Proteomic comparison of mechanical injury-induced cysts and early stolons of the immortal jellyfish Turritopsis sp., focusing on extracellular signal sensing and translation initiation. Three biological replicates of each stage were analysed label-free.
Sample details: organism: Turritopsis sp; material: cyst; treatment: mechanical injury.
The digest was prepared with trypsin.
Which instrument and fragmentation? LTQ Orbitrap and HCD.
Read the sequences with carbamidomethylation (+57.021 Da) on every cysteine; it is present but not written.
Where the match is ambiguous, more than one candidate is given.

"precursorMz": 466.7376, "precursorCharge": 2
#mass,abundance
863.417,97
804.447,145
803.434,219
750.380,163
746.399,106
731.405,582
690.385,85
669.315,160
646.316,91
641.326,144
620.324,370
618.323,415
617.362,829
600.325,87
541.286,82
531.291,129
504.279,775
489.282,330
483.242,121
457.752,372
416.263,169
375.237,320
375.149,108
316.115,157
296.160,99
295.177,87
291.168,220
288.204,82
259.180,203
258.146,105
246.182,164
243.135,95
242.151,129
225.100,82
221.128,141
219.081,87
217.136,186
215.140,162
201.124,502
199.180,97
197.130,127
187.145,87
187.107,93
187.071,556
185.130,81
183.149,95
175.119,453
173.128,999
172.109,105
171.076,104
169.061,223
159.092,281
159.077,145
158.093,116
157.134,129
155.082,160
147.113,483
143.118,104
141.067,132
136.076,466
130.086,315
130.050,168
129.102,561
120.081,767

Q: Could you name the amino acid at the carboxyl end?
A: The residue is arginine (R).

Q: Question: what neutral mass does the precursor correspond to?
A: The calculation (m/z − 1.00728) × 2 returns 931.461 Da.

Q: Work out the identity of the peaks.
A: 175.119 y1 +R, 288.204 y2 +L, 375.237 y3 +S, 504.279 y4 +E, 617.362 y5 +L, 746.399 y6 +E, 803.434 y7 +G, 187.071 b2 +EG, 316.115 b3 +E, 158.093 y1-NH3, 169.061 b2-H2O, 159.077 a2

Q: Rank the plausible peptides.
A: EGELESLR
Posterior probability: 99%